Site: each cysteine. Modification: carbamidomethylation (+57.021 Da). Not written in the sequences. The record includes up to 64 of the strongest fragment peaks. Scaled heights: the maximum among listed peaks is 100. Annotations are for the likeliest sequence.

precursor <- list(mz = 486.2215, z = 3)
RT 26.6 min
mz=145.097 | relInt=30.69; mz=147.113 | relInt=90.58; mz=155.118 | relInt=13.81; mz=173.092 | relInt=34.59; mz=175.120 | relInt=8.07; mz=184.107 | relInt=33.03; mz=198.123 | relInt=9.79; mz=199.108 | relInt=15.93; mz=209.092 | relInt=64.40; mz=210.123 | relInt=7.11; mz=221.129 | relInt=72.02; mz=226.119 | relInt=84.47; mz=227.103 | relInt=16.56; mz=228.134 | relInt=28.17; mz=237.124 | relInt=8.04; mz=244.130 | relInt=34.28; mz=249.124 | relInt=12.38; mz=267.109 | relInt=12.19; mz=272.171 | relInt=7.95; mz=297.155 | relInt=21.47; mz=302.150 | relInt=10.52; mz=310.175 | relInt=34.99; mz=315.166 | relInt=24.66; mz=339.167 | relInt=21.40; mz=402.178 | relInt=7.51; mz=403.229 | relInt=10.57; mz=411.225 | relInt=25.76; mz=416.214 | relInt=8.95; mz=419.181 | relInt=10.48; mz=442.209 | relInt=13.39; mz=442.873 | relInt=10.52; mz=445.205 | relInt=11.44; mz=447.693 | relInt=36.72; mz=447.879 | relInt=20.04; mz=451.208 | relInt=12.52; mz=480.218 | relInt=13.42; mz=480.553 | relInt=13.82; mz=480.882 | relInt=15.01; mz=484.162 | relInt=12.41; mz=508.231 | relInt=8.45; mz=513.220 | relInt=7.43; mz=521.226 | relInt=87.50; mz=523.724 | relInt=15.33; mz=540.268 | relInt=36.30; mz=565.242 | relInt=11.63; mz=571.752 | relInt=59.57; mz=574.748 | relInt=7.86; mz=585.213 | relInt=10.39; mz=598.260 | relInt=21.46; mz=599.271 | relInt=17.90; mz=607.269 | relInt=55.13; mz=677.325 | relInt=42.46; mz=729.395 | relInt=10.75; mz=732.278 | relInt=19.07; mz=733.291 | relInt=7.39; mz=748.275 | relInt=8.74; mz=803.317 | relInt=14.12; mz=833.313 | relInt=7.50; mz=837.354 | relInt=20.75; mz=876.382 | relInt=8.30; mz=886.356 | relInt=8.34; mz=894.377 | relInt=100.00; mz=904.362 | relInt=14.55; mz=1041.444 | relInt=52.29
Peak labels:
internal AT-CO 145.097
y1 147.113
internal AT 173.092
internal TF-CO 221.129
b2-H2O 226.119
b2-NH3 227.103
b2 244.130
internal TF 249.124
internal HE 267.109
b3-H2O 297.155
y2 310.175
b3 315.166
y5^2 339.167
y3 411.225
b4 416.214
y6^2 419.181
y7^2 447.693
y11^3 447.879
prec-H2O^3 480.218
prec-NH3^3 480.553
internal GCHE 484.162
y8^2 521.226
b9^2 523.724
y4 540.268
b10-H2O^2 565.242
y9^2 571.752
y10-H2O^2 598.260
y10^2 607.269
y5 677.325
y6 837.354
y7 894.377
y8 1041.444
Best match: DKATFGCHETYK (confident, 99%)
Mods: only the fixed ones; Elemental formula: C63H93N17O21S; Precursor mass error: -1.8 ppm; Matched intensity: 72%; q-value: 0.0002; Precursor neutral mass: 1455.643 Da

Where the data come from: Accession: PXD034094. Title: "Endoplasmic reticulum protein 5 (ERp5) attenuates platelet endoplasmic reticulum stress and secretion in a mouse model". Biological source: Mus musculus. Recorded for this sample: genotype: wild type; material: platelet releasate; treatment: thrombin 0.5 U/ml; time: 5 min; sex: male. Digestion protease: trypsin. Instrument and fragmentation method: Q Exactive HF, HCD.